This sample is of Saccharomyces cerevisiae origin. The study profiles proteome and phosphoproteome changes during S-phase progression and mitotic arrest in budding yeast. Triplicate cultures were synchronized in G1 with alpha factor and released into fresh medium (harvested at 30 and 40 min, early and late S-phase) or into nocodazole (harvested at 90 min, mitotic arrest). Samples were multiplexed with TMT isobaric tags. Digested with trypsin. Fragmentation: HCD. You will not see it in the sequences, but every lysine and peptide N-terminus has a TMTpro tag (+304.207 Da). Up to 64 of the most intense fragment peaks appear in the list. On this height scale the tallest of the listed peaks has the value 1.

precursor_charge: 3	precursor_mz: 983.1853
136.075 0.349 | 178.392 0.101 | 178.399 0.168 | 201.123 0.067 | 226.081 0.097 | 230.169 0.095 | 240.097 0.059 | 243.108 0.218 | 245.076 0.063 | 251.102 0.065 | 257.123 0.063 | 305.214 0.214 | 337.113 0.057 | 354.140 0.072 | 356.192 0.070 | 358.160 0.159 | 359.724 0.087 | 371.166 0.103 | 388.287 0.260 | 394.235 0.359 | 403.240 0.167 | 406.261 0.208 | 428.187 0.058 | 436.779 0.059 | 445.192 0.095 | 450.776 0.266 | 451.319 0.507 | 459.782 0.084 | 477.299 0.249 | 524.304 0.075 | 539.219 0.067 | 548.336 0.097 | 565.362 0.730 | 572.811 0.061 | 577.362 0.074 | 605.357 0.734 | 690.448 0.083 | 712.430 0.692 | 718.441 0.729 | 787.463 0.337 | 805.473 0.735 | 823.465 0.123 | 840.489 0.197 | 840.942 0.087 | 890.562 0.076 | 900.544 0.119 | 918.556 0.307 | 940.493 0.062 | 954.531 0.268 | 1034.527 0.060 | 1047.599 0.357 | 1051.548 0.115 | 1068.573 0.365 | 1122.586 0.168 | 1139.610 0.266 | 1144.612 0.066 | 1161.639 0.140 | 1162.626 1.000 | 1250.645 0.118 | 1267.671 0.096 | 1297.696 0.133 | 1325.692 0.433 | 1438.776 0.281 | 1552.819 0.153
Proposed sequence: TAQLSLQ[+0.9840]DYLNQQANNQFNK
How sure: near certain, 99%
Molecular formula: C116[13C]14H205N31[15N]4O42
Intensity explained: 82%
Cleavages seen: 19 of 19
Protein: Suppressor protein STM1 (STM1, P39015)
Protein positions: 146-165
Organism: Saccharomyces cerevisiae
Neutral mass: 2946.534 Da
Order taken from the database: none
Assignments: 1162.626 is b8, 805.473 is b5, 605.357 is b3, 565.362 is y2, 718.441 is b4, 712.430 is y3, 451.319 is y1, 1325.692 is b9, 1068.573 is y6, 1047.599 is b7, 136.075 is imm(Y), 787.463 is b5-H2O, 918.556 is b6, 1438.776 is b10, 954.531 is y5, 1139.610 is y7, 477.299 is b2, 243.108 is int(NQ), 305.214 is intact tag, 406.261 is b1, 840.489 is y4, 1122.586 is y7-NH3, 358.160 is int(LQ[+0.9840]D), 1552.819 is b11, 1297.696 is a9, 823.465 is y4-NH3, 900.544 is b6-H2O, 1250.645 is y8-NH3, 1051.548 is y6-NH3, 371.166 is int(NQQ), 548.336 is y2-NH3, 1267.671 is y8, 445.192 is int(SLQ[+0.9840]D), 690.448 is a4, 890.562 is a6, 577.362 is a3, 356.192 is int(LNQ), 201.123 is int(LS), 1144.612 is b8-H2O, 257.123 is int(QQ), 245.076 is int(Q[+0.9840]D), 428.187 is int(QANN)